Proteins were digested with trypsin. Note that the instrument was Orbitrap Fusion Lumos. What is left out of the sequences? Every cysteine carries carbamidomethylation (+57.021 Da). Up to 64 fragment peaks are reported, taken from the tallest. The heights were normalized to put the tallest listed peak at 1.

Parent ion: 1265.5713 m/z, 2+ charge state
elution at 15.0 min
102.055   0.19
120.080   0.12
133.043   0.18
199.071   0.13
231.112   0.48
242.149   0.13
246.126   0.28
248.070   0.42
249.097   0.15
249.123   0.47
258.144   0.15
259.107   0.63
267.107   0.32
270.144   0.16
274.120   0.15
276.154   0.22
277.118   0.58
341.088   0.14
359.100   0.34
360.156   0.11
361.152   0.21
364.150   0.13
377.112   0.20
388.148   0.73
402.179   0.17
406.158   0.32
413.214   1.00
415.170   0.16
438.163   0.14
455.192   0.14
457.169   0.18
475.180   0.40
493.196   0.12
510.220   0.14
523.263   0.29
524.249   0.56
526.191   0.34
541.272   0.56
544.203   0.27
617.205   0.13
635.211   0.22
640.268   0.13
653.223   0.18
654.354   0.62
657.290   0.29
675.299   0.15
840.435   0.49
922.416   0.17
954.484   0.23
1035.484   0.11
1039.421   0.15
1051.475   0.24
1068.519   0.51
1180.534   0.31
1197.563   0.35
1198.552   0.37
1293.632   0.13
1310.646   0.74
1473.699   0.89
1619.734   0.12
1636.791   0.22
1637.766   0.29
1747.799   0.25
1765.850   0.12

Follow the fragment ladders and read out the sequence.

The neutral mass calculated from the precursor m/z 1265.5713 and charge 2+ is 2529.128 Da.

Reading the y ions from the C-terminus, with water plus a proton (19.018) as the start:
y2 276.154: +257.136 = a gap, perhaps A + W, or E + K, or R + T
y3 413.214: +137.060 = H
y4 541.272: +128.058 = Q
y5 654.354: +113.082 = L/I
y6 840.435: +186.081 = W
y7 954.484: +114.049 = N
y8 1068.519: +114.035 = N
y9 1197.563: +129.044 = E
y10 1310.646: +113.083 = L/I
y11 1473.699: +163.053 = Y
Subtracting the last y ion from MH+: 1056.44 = a gap, not read here

b series, read from the N-terminus, starting from a proton (1.007):
b2 277.118: +276.111 = a gap, perhaps E + F
b3 406.158: +129.040 = E
b4 493.196: +87.038 = S
b5 653.223: +160.027 = C(+57.02)

Across the two ladders, b 653.223 to the complement of y 1473.699: 404.22 = a gap, not read here

Reading, N- to C-terminus: (276.111 Da)ESC(404.22 Da)YLENNWLQH(257.136 Da) (unresolved stretches are given as masses). I and L are not distinguished.

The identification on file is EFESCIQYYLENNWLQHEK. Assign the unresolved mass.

276.111 Da is EF, whose residues add up to 276.111.
404.22 Da is IQY, whose residues add up to 404.206.
257.136 Da is EK, whose residues add up to 257.138.
Whole peptide: calculated 2529.127 Da, measured 2529.128.

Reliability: 0.99
Fragment assignments: 413.214 -> y_3+, 1473.699 -> y_11+, 1310.646 -> y_10+, 388.148 -> b_3-H2O+, 259.107 -> b_2-H2O+, 654.354 -> y_5+, 277.118 -> b_2+, 541.272 -> y_4+, 524.249 -> y_4-NH3+, 1068.519 -> y_8+, 840.435 -> y_6+, 249.123 -> a_2+, 248.070 -> internal SC, 475.180 -> b_4-H2O+, 1197.563 -> y_9+, 359.100 -> internal ESC-H2O, 267.107 -> internal HE, 406.158 -> b_3+, 1180.534 -> y_9-NH3+, 523.263 -> y_4-H2O+, 246.126 -> internal CI-CO, 1747.799 -> y_13-NH3+, 954.484 -> y_7+, 276.154 -> y_2+, 635.211 -> b_5-H2O+, 361.152 -> internal SCI, 377.112 -> internal ESC, 102.055 -> a_1+, 133.043 -> C(cam) immonium, 653.223 -> b_5+, 402.179 -> internal CIQ, 415.170 -> internal NNW, 249.097 -> internal HE-H2O, 274.120 -> internal CI, 1039.421 -> b_8-H2O+, 258.144 -> y_2-H2O+, 455.192 -> internal QYY, 242.149 -> internal IQ, 364.150 -> internal FES, 1293.632 -> y_10-NH3+, 120.080 -> F immonium, 493.196 -> b_4+, 1619.734 -> y_12-NH3+